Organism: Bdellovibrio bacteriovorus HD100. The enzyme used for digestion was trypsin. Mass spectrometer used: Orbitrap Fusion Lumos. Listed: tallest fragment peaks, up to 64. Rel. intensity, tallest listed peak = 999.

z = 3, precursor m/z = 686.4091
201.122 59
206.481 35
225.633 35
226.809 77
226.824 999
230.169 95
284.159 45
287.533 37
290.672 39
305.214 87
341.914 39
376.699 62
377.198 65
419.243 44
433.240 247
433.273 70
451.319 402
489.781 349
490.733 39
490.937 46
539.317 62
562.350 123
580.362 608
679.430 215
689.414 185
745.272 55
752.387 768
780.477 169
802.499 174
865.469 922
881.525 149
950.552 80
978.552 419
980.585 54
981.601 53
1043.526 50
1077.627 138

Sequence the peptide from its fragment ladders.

The precursor's neutral mass is 2056.205 Da, given m/z 686.4091 and charge 3+.

From a start of water plus a proton (19.018), the y ions read from the C-terminal end:
y1 451.319: +432.301 = K(+304.21)
y2 580.362: +129.043 = E
y3 679.430: +99.068 = V
y4 780.477: +101.047 = T
y5 881.525: +101.048 = T
y6 980.585: +99.060 = V
Beyond the last y ion, up to the whole peptide (MH+): 1076.63 = a stretch that the mass alone does not identify

b ions: N-terminus first, starting mass one proton (1.007):
b(n) 433.273: +432.266 = a gap that could be Q, or A + G, after taking off the terminal +304.21
b(n) 752.387: +319.114 = a stretch that the mass alone does not identify
b(n) 865.469: +113.082 = L/I
b(n) 978.552: +113.083 = L/I
b(n) 1077.627: +99.075 = V

These steps get as far as {432.266}{319.114}LLVVTTVEK(tmtpro), leaving the gaps open. Each L may be isoleucine.

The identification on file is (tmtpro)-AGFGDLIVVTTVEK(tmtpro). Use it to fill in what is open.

- (tmtpro)-AG: calculated 432.266, observed 432.266
- FGD: calculated 319.117, observed 319.114
Its calculated mass is 2056.207 Da, and the precursor gives 2056.205.

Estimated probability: 99%
Peak identities: 865.469 is b6 | 752.387 is b5 | 580.362 is y2 | 978.552 is b7 | 451.319 is y1 | 679.430 is y3 | 780.477 is y4 | 881.525 is y5 | 1077.627 is b8 | 562.350 is y2-H2O | 305.214 is whole tag | 433.273 is b2 | 201.122 is internal VT | 980.585 is y6